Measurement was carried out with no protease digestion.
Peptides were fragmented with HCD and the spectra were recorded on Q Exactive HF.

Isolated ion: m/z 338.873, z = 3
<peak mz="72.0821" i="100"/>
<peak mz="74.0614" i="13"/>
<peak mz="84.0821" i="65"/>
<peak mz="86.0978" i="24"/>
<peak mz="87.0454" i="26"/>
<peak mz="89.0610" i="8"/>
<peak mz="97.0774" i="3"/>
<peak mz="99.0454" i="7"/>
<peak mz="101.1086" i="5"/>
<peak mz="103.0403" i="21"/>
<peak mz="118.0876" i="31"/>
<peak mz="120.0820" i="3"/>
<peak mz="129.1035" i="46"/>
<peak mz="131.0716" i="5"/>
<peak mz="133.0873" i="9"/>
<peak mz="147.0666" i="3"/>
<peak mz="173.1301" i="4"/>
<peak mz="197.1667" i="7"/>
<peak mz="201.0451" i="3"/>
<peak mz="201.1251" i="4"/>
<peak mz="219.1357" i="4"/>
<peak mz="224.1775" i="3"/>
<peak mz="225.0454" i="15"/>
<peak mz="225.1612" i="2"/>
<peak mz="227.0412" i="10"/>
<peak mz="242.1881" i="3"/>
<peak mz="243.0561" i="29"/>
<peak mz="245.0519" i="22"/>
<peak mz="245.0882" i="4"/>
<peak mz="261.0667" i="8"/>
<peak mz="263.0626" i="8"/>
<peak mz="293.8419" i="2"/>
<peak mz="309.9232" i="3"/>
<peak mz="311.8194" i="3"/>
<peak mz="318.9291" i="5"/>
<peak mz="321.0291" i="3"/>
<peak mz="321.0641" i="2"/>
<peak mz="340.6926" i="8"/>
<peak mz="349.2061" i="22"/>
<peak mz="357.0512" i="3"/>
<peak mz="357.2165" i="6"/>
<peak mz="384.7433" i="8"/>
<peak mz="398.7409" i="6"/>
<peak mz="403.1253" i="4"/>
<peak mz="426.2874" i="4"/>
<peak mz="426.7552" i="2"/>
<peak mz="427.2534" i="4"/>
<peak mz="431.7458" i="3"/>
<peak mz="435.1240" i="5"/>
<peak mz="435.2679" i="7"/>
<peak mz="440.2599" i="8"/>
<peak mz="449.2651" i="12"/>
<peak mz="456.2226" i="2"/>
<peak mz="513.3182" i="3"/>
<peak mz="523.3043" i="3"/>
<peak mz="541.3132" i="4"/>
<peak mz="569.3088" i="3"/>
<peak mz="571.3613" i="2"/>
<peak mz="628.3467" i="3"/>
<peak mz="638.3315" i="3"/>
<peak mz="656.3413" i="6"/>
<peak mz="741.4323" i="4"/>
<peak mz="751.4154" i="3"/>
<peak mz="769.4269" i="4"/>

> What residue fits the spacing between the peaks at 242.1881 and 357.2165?
The residue matching the gap of 115.0284 is aspartate (D), residue mass 115.0269.

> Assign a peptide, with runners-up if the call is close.
KLDSPRVTV
Match probability: 90%
Close rivals: KLPSRDVTV, probability 10%
The fragments do not clearly separate these candidates.

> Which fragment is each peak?
- 118.0876: y1
- 219.1357: y2
- 571.3613: y5
- 242.1881: b2
- 357.2165: b3
- 349.2061: b6(2+)
- 398.7409: b7(2+)
- 449.2651: b8(2+)
- 201.1251: y2-18
- 224.1775: b2-18
- 225.1612: b2-17
- 340.6926: b6-17(2+)
- 440.2599: b8-18(2+)
- 101.1086: a1
- 456.2226: int. DSPR
- 72.0821: immonium V
- 74.0614: immonium T
- 84.0821: immonium K-17
- 86.0978: immonium L/I

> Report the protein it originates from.
Protein-lysine N-methyltransferase EEF2KMT (EEF2KMT, Q96G04), residues 215 to 223.

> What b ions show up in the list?
b2, b3, b6, b7 and b8.